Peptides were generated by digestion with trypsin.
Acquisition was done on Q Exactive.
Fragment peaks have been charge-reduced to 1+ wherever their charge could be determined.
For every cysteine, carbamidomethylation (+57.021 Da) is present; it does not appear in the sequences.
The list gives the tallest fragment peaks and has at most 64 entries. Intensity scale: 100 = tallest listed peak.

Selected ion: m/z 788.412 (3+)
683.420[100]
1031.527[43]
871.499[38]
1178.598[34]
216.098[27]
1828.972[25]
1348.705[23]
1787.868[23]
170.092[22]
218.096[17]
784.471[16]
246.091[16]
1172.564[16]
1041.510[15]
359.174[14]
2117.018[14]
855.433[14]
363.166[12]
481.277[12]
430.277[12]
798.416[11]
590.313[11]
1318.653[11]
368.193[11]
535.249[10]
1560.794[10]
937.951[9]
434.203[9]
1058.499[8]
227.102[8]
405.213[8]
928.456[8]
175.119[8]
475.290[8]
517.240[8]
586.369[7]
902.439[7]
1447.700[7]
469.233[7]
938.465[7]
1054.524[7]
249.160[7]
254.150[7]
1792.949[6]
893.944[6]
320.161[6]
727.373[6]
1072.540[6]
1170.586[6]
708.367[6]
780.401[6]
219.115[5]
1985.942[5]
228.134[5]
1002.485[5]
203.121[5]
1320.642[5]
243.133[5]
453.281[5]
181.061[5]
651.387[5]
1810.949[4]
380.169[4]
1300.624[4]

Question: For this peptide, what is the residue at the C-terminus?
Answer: R (arginine).

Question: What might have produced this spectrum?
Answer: SQFATPGVNIGLFCSTPGVALAR
Probability correct: 0.99

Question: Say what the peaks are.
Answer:
* 175.119 = y1
* 216.098 = b2
* 228.134 = internal NI
* 254.150 = internal PGV
* 320.161 = internal FAT
* 363.166 = b3
* 368.193 = internal PGVN
* 430.277 = y4
* 434.203 = b4
* 481.277 = internal PGVNI
* 517.240 = b5-H2O
* 535.249 = b5
* 586.369 = y6
* 683.420 = y7
* 784.471 = y8
* 871.499 = y9
* 902.439 = b9
* 1031.527 = y10
* 1054.524 = b11-H2O
* 1072.540 = b11
* 1178.598 = y11
* 1348.705 = y13
* 1810.949 = y18-H2O
* 1828.972 = y18

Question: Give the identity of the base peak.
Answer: What appears at m/z 683.420 is y7, namely the last 7 residues (PGVALAR), charge 1+.

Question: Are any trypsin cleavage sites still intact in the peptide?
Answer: The peptide contains none.

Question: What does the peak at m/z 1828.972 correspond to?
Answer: The m/z 1828.972 peak is y18, meaning the last 18 residues (PGVNIGLFCSTPGVALAR), charge 1+.

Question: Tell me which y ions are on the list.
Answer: y1, y4, y6, y7, y8, y9, y10, y11, y13 and y18.